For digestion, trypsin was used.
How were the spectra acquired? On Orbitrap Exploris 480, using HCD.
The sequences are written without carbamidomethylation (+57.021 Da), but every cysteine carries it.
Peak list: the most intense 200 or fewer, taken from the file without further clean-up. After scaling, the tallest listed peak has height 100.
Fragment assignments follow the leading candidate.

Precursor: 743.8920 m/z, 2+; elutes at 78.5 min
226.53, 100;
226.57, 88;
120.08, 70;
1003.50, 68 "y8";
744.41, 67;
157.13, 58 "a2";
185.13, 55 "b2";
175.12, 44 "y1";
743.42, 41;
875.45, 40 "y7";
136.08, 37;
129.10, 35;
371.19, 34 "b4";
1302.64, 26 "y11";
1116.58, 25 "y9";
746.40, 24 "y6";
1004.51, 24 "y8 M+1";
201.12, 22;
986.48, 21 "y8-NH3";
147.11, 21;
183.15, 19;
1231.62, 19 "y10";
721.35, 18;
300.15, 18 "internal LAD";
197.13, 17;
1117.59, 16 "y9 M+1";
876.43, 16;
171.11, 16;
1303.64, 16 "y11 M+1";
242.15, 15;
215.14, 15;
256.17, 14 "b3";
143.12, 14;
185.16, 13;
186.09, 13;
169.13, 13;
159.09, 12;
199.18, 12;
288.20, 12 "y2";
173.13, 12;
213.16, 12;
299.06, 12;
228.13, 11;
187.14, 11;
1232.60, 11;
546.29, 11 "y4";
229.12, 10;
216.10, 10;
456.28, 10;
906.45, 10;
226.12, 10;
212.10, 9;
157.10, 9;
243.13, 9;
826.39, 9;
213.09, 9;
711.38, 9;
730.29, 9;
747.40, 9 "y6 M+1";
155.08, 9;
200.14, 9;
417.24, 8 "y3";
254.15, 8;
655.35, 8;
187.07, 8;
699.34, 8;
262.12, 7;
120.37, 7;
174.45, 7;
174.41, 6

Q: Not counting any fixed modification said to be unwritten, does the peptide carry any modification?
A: No modification to report.

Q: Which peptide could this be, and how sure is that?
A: ALADIQESIEELR, 0.99

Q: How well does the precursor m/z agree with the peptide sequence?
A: Theoretical m/z = 743.8910, thus error = +1.3 ppm.